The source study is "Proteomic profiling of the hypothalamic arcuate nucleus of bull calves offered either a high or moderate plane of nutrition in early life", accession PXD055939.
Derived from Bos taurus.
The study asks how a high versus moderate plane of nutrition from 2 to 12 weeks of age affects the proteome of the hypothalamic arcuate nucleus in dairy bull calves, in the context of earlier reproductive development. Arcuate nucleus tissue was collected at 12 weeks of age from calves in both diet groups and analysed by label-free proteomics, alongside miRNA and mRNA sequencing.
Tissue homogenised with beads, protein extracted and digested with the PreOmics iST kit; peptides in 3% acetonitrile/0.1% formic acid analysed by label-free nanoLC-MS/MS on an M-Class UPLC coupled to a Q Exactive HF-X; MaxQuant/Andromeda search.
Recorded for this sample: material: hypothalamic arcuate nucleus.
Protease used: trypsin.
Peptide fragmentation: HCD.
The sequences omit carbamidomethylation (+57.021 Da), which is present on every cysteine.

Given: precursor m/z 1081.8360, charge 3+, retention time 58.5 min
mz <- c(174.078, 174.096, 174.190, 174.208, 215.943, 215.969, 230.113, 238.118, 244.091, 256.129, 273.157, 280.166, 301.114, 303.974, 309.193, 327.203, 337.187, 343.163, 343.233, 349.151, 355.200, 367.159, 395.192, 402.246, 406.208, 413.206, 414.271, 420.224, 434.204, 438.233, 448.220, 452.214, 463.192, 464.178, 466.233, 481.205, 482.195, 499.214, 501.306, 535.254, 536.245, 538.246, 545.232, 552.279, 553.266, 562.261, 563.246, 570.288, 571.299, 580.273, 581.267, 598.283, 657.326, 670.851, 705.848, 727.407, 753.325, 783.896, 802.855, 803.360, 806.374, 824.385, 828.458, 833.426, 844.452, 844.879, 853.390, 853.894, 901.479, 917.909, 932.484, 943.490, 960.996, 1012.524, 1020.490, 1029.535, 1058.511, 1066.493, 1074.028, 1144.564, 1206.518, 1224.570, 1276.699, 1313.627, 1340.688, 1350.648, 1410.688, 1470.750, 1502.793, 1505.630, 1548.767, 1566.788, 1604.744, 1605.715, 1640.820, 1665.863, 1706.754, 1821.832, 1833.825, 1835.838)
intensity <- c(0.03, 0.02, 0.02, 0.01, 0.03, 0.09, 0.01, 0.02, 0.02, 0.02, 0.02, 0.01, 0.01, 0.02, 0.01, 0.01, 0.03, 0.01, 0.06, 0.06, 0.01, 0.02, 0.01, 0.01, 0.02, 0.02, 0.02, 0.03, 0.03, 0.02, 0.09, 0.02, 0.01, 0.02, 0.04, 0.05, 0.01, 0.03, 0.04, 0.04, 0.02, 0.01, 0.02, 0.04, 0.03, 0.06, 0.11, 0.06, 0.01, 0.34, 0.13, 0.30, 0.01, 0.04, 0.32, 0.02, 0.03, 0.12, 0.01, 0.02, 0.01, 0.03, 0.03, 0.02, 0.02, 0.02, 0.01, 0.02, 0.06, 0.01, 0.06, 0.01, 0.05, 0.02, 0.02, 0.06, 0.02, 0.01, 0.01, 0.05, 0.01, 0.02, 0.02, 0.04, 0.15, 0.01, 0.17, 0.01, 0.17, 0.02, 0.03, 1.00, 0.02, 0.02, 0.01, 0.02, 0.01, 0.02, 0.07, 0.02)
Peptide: ADGETASDSESRVEAVTQPPSADDTPEVLNR (confidence 90%)
PTMs: none
Formula: C131H211N39O57
Error: +1.6 ppm
Matched intensity: 17%
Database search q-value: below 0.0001
Taxon: Bos taurus
Measured neutral mass: 3242.486 Da
Fragment annotation: y3 = 402.246, y4 = 501.306, y6 = 727.407, y7 = 828.458, y8 = 943.490, y9 = 1058.511, y12 = 1313.627, y12 2+ = 657.326, y13 = 1410.688, y13 2+ = 705.848, b3 = 244.091, b15 = 1505.630, b15 2+ = 753.325, b16 2+ = 802.855, b17 2+ = 853.390, b18 = 1833.825, y6-H2O 2+ = 355.200, b17-NH3 2+ = 844.879, b16 2+ 13C = 803.360, b17 2+ 13C = 853.894
Likely interfering peptide: DQGPTVPEPVDQGPM(ox)VSAPVK/2 at m/z 1082.53, with b3 = 301.114, y3 = 343.233, y4 = 414.271, b5 = 499.214, b6 = 598.283, b8 = 824.385, y9 = 901.479, y10 = 1029.535, y11 = 1144.564, y13 = 1340.688, y15 = 1566.788, y16 = 1665.863, b18 = 1821.832